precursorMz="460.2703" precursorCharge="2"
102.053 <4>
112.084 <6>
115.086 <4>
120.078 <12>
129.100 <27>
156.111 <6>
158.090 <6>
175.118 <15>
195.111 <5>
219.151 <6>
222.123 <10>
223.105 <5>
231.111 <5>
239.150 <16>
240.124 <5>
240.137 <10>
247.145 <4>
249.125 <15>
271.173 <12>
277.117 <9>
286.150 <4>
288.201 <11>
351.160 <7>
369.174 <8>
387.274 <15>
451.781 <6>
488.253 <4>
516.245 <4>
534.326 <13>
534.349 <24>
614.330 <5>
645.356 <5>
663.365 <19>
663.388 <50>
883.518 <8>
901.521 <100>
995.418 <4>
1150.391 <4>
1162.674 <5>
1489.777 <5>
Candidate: QKEFVLR
Posterior probability: 99%
Elemental formula: C42H70N12O11
Theoretical neutral mass: 918.5287 Da
Error: -2.9 ppm
Matched intensity: 39%
Cleavages seen: 5 of 6
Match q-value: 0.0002
Observed mass: 918.526 Da
Peak identities:
102.053 <4> none
112.084 <6> none
115.086 <4> none
120.078 <12> immonium F
129.100 <27> none
156.111 <6> none
158.090 <6> y1-NH3
175.118 <15> y1
195.111 <5> none
219.151 <6> none
222.123 <10> none
223.105 <5> none
231.111 <5> none
239.150 <16> b2-H2O
240.124 <5> none
240.137 <10> b2-NH3
247.145 <4> none
249.125 <15> none
271.173 <12> y2-NH3
277.117 <9> none
286.150 <4> none
288.201 <11> y2
351.160 <7> none
369.174 <8> b3-NH3
387.274 <15> y3
451.781 <6> none
488.253 <4> none
516.245 <4> b4-NH3
534.326 <13> none
534.349 <24> y4
614.330 <5> b5-H2O
645.356 <5> none
663.365 <19> none
663.388 <50> y5
883.518 <8> none
901.521 <100> none
995.418 <4> none
1150.391 <4> none
1162.674 <5> none
1489.777 <5> none

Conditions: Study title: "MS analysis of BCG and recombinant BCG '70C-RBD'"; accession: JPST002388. Sample details: organism: Mycobacterium bovis BCG; medium: Sauton medium; extract: SDS-PAGE gel band, in-gel trypsin digest. The peptides come from proteins digested with trypsin. The instrument in this experiment was TripleTOF 5600.